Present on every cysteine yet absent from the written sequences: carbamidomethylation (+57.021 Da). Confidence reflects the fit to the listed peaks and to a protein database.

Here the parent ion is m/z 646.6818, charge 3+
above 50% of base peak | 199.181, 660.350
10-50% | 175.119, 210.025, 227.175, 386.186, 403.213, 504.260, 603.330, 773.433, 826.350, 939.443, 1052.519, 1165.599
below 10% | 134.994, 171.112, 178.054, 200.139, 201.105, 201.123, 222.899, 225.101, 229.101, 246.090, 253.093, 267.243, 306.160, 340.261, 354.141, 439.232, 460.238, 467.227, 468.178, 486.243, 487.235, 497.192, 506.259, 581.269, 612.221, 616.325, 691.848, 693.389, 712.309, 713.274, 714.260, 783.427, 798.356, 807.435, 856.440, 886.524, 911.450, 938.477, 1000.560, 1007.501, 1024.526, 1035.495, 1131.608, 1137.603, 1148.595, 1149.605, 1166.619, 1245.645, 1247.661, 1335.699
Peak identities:
660.350 y6
199.181 a2
227.175 b2
773.433 y7
1052.519 b9
504.260 y4
403.213 y3
1165.599 b10
386.186 y3-NH3
603.330 y5
175.119 y1
1000.560 y9
1245.645 y11
1131.608 y10
886.524 y8
1024.526 a9
938.477 b8
807.435 b7
1035.495 b9-NH3
467.227 internal ITDH
201.123 internal VT
354.141 internal TDH
856.440 y15(2+)
253.093 internal DH
693.389 b6
497.192 internal HNMN
1335.699 b12
306.160 y2
487.235 y4-NH3
340.261 b3
201.105 internal PM-CO
1137.603 a10
171.112 internal LG
225.101 internal DH-CO
229.101 internal PM
246.090 internal NM
ID: IIITDHNMNLLGVTPMR - very strong, 99%
Modified residues: none | Elemental formula: C84H144N24O24S2 | Cleavages seen: 13 of 16 | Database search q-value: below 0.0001 | Source protein: AMP-dependent synthetase/ligase domain-containing protein (LtaPh_3006500, A0A640KM09) | Protein positions: 226-242

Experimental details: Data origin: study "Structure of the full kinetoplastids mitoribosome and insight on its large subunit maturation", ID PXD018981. Organisms in this study: Leishmania tarentolae and Trypanosoma cruzi cruzi. The digestion used trypsin. Mass spectrometer used: Q Exactive.